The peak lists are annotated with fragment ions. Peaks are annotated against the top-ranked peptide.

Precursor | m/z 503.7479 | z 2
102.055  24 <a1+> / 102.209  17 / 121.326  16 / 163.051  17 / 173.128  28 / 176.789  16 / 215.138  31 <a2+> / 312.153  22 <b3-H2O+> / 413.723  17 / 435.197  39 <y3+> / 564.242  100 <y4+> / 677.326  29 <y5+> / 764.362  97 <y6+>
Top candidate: ELSLEEMR
Probability correct: 99%
Formula: C41H71N11O16S
Calculated mass: 1005.4801 Da
Share of listed intensity explained: 75%
Cleavages seen: 4 of 7
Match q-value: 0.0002
Protein's organism: Eubacterium maltosivorans
Observed mass: 1005.481 Da

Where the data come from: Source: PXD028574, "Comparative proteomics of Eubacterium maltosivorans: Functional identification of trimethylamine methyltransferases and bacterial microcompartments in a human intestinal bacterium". Source species: Eubacterium maltosivorans. Conditions of this sample: material: cells; medium: basal medium with 2.5 g/L peptone and 2.5 g/L yeast extract; time: late exponential phase. The protease used was trypsin. Acquisition: HCD on Orbitrap Exploris 480.